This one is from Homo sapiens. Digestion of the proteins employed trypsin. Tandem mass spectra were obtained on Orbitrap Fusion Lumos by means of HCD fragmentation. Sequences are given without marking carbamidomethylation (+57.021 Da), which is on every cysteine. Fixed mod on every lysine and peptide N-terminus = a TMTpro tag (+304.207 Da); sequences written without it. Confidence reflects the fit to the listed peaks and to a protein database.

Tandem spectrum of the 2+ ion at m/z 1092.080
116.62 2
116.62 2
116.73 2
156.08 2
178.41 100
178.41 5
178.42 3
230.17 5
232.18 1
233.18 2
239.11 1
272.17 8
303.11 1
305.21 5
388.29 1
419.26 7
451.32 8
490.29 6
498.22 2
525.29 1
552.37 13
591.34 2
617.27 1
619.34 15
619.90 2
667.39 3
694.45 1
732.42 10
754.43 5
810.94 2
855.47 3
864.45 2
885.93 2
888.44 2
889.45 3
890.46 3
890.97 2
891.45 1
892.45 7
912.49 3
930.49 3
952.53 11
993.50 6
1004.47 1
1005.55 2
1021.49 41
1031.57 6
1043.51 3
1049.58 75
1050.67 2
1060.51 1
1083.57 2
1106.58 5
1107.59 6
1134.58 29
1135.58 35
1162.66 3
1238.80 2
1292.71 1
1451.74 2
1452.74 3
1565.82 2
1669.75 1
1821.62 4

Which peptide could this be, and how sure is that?
NAELCEIPPTSDTK 0.99

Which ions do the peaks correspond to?
y7: 1049.58
b6: 1021.49
b7 13C: 1135.58
b7: 1134.58
b3: 619.34
y2: 552.37
y6: 952.53
b4: 732.42
y1: 451.32
b1: 419.26
b5: 892.45
y7-H2O: 1031.57
a6: 993.50
b2: 490.29
a7 13C: 1107.59
a7: 1106.58
y4: 754.43
whole tag: 305.21
y8: 1162.66
y3: 667.39
y5: 855.47
y10 13C: 1452.74
a3: 591.34
internal PPTSD: 498.22
parent-NH3++: 1083.57
y10: 1451.74
a5: 864.45
b6-NH3: 1004.47
y7++: 525.29

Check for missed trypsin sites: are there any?
Zero missed sites.

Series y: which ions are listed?
y1, y2, y3, y4, y5, y6, y7, y8 and y10.

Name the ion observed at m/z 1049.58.
The signal at m/z 1049.58 corresponds to y7, namely the last 7 residues (PPTSDTK), charge 1+.